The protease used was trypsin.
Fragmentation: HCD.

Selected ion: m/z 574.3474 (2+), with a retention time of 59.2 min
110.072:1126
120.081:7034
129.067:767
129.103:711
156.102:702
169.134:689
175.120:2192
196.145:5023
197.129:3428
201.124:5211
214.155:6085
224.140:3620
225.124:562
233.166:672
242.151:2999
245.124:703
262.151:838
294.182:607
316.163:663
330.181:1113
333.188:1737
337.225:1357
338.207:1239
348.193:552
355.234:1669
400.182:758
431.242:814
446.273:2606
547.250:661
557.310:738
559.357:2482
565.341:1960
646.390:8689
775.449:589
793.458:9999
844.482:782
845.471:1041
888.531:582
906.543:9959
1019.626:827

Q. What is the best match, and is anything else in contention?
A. QLLFSLLASR (almost certain)

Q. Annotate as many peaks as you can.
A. 793.458 = y7, 906.543 = y8, 646.390 = y6, 120.081 = immonium F, 214.155 = a2, 201.124 = int SL, 224.140 = b2-18, 242.151 = b2, 446.273 = y4, 559.357 = y5, 175.120 = y1, 565.341 = precursor-18^2, 333.188 = y3, 355.234 = b3, 337.225 = b3-18, 338.207 = b3-17, 330.181 = int LFS-18, 262.151 = y2, 1019.626 = y9, 245.124 = y2-17, 316.163 = y3-17, 775.449 = y7-18, 888.531 = y8-18, 225.124 = b2-17, 348.193 = int LFS

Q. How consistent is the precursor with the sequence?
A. The m/z should be 574.3453 in theory, so the error is +3.6 ppm.

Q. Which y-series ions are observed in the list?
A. y1, y2, y3, y4, y5, y6, y7, y8 and y9.

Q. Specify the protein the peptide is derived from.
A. hydroperoxide dehydratase (LOC123098181, A0A3B6JN37), residues 126 to 135; the same sequence is also encoded elsewhere (other genes: 8).

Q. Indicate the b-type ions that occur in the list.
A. b2 and b3.